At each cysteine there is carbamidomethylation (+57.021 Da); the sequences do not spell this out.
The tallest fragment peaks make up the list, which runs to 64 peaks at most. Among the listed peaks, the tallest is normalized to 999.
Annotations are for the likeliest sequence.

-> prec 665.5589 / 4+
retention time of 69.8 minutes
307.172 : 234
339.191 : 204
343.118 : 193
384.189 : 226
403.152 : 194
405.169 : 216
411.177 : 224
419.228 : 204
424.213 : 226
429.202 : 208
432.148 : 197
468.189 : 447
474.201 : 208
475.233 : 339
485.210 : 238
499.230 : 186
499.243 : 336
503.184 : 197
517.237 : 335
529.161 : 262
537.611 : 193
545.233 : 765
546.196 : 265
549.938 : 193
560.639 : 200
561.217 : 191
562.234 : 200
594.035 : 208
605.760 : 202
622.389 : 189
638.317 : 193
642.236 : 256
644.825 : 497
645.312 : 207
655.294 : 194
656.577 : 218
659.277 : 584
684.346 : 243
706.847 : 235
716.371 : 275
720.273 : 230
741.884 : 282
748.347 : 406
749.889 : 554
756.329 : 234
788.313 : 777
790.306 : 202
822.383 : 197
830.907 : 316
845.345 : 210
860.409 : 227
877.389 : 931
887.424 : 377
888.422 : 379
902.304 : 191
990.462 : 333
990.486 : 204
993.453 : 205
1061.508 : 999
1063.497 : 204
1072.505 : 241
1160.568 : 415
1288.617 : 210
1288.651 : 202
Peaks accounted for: 475.233 -> y3+; 748.347 -> y5+; 877.389 -> y6+; 990.486 -> y7+; 1061.508 -> y8+; 1160.568 -> y9+; 1288.651 -> y10+; 644.825 -> y10++; 749.889 -> y12++; 474.201 -> b4+; 545.233 -> b5+; 659.277 -> b6+; 788.313 -> b7+; 642.236 -> b6-NH3+; 517.237 -> a5+; 432.148 -> int ECAA; 485.210 -> int NCPL; 499.230 -> int CPLQ; 503.184 -> int EVNC; 622.389 -> int PLQVAL
Proposed peptides:
1. LECAANEVNCPLQVALECLYHR - high
Calculated mass: 2658.2353 Da
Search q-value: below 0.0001
Neutral mass: 2658.206 Da
Order not shown by the fragments: L1-A4, V8-C10, P11-L12, C18-L19, Y20-R22

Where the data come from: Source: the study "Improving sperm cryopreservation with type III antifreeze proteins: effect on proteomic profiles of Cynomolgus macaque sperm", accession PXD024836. The proteins were cleaved with trypsin. Source instrument: timsTOF Pro.